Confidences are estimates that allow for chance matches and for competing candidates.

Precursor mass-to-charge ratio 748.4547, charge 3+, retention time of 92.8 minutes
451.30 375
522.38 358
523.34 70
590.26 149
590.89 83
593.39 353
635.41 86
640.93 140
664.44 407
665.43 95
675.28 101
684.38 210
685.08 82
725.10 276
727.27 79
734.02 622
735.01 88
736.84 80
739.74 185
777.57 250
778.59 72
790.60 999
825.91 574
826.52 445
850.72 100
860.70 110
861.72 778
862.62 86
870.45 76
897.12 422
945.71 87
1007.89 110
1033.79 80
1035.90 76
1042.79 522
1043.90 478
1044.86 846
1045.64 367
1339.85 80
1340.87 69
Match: [TMTpro]-AQNK[TMTpro]ETSVLAAAK[TMTpro] [near certain]
PTMs: a TMTpro tag on the N-terminus, a TMTpro tag on K4 and a TMTpro tag on K13
Calculated monoisotopic mass: 2242.3467 Da
Share of listed intensity explained: 59%
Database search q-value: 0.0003
From protein: STE20-like serine/threonine-protein kinase (SLK, Q9H2G2)
Organism: Homo sapiens
Observed mass: 2242.342 Da
Residues the ladder does not order: A1-Q2, N3-T6
Peak identities:
790.60: b9++
861.72: b11++
734.02: b8++
825.91: b10++
897.12: b12++
664.44: y4
451.30: y1
522.38: y2
593.39: y3
725.10: b8-H2O++
777.57: y5
684.38: b7++
590.26: b5++ or a3
640.93: b6++
665.43: y4 13C
870.45: y11++
778.59: y5 13C
523.34: y2 13C

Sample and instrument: The sample originates from Homo sapiens. Proximity labeling screen to identify signaling partners of the G protein alpha subunit Galphaq in HEK293A cells using TurboID fused to wild-type or constitutively active (Q209L) Galphaq, with a plasma membrane-targeted TurboID-CaaX as a non-specific control, each in triplicate. Biotinylated proteins were captured by streptavidin and quantified by TMT10plex multiplexed LC-MS/MS. Sample conditions: strain: HEK293A; material: cells; extract: streptavidin pulldown of biotinylated proteins; multiplexed conditions: Galphaq(Q209L)-TurboID, Galphaq(wild type)-TurboID, TurboID-CaaX control. The proteins had been digested by trypsin. MS/MS on Orbitrap Fusion, fragmentation by CID. MS2 resolution: low (0.5 m/z tolerance).